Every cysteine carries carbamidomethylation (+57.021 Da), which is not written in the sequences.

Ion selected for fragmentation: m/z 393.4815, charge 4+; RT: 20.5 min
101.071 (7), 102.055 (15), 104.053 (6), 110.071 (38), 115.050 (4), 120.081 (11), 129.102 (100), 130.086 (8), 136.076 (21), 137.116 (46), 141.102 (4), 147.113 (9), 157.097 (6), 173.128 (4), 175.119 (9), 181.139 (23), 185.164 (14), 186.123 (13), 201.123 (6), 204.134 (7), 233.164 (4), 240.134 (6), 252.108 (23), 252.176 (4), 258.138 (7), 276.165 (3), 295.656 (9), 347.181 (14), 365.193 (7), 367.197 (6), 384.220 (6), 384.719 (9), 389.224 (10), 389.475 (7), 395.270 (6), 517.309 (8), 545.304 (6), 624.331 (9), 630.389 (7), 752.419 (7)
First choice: HNLKNVIKEKYGK (99%)
Monoisotopic mass: 1569.8991 Da
Protein: Alpha-enolase (ENO1, P06733)
Residues: 190-202
Neutral mass: 1569.897 Da
Order taken from the database: H1-N2, K4-I7, E9-K10
Ion assignments:
ion	m/z
y1	147.113
y2	204.134
y3	367.197
y5	624.331
y6	752.419
b2	252.108
b3	365.193
y1-H2O	129.102
y1-NH3	130.086
y2-H2O	186.123
b3-H2O	347.181
b5-NH3++	295.656
parent-NH3++++	389.224
Imm-E	102.055
Imm-H	110.071
Imm-Y	136.076
parent-NH3++++ M+1	389.475

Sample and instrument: Material from Homo sapiens was analysed. The sample: material: cell lysate; method: SILAC, Q Exactive; silac pair: MCF-10A vs MCF-7. The fragments were produced by HCD.